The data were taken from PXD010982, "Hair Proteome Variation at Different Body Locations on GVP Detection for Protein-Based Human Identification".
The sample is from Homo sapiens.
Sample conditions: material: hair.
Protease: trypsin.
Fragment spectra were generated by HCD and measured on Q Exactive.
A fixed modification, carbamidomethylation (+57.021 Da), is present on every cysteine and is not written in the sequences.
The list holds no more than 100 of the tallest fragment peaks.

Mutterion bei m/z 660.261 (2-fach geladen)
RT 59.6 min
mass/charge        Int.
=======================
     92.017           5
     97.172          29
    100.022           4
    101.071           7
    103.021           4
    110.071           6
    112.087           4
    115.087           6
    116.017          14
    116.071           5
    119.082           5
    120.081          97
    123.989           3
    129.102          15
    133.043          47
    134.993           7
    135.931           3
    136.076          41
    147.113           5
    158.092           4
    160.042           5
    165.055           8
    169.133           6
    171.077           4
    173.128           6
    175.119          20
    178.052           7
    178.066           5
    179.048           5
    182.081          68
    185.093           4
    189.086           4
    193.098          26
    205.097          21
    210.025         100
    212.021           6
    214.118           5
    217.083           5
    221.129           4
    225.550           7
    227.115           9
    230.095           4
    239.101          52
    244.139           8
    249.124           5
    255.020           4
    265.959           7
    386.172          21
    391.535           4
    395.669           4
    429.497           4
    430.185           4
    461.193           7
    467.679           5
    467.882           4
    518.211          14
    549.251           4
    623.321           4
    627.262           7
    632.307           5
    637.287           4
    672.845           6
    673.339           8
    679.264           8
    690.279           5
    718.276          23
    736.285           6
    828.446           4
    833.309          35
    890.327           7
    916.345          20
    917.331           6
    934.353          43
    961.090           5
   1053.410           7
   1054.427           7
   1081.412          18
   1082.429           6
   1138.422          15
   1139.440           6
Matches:
1. SRCGPCN[Deamidated]TFGY 99%
Chemical formula: C54H78N16O19S2
Monoisotopic mass: 1318.5071 Da
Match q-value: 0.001
Source protein: Keratin, type I cuticular Ha3-II (KRT33B, Q14525)
Residues the ladder does not order: S1-R2, P5-C6
Marked peaks: 112.087: R-17 immonium | 120.081: F immonium | 133.043: C(cam) immonium | 136.076: Y immonium | 182.081: y1 | 189.086: int. N[Deamidated]T-28 | 205.097: int. FG | 217.083: int. N[Deamidated]T | 221.129: int. TF-28 | 227.115: b2-17 | 239.101: y2 | 244.139: b2 | 249.124: int. TF | 386.172: y3 | 461.193: b4 | 467.679: b8^2 | 690.279: a6 | 718.276: b6 | 833.309: b7 | 916.345: y8 | 917.331: b8-17 | 934.353: b8 | 1081.412: b9 | 1138.422: b10